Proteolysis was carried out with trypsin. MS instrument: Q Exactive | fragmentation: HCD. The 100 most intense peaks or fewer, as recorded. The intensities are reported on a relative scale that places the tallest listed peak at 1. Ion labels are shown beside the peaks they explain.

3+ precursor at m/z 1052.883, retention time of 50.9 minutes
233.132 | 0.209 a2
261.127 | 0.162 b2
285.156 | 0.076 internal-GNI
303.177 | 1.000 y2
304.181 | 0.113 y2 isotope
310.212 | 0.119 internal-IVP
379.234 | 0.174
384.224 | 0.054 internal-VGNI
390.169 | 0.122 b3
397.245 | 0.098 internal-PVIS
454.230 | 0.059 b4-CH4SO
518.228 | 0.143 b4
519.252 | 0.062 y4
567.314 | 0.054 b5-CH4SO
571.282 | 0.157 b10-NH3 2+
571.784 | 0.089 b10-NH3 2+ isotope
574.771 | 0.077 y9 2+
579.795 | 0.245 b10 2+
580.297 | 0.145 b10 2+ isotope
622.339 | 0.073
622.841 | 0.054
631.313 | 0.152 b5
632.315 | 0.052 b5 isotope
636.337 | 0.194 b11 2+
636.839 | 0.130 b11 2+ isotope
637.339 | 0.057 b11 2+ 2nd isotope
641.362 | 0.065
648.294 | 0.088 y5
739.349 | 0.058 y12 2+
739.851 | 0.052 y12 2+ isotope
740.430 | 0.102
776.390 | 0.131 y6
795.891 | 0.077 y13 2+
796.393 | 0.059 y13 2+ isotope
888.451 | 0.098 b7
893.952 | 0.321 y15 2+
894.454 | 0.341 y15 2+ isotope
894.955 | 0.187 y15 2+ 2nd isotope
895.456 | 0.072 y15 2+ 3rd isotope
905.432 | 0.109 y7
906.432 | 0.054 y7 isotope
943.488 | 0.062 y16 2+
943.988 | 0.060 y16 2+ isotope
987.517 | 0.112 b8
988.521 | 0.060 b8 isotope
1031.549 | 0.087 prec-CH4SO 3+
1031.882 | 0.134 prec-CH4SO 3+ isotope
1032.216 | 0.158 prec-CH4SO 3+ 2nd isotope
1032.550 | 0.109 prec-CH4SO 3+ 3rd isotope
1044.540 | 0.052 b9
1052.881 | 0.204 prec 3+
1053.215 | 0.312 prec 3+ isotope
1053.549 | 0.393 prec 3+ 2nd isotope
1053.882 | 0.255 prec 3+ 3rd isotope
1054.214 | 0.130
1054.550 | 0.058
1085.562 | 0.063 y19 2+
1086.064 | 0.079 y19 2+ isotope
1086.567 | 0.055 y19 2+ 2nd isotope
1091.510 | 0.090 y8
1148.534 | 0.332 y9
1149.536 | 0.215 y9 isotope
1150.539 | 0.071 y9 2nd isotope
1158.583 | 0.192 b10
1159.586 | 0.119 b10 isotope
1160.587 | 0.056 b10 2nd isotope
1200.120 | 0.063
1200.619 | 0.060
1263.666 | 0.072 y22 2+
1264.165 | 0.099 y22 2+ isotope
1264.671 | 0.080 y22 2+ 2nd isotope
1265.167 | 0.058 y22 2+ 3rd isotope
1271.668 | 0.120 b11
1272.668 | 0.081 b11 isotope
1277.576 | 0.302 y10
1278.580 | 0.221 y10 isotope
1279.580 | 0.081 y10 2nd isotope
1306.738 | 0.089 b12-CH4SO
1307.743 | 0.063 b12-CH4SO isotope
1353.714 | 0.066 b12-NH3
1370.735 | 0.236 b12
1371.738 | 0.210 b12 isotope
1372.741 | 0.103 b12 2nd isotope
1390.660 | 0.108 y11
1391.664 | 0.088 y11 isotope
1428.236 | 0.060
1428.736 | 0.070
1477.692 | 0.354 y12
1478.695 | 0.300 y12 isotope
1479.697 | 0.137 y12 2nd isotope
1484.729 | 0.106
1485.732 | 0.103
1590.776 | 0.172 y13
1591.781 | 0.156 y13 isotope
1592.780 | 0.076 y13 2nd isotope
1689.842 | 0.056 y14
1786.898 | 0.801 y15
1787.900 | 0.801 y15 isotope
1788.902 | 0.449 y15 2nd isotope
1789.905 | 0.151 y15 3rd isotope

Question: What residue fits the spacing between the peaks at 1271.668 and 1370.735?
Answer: That is a gap of 99.067, so it matches valine (V) (residue mass 99.068).

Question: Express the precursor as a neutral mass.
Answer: It comes to 3155.627 Da, via (m/z − 1.00728) × 3.

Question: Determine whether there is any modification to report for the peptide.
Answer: Yes, the peptide bears oxidation on M1.

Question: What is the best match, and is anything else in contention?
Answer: M(ox)IEQLKEVGNIVPVISIEGWEKETDQR
Posterior probability: 99%
Alternatives: -

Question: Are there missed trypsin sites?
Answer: 2 left uncut: after K6 and K22.

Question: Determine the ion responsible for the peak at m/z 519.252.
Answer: The signal at m/z 519.252 is annotated y4: the last 4 residues (TDQR), charge 1+.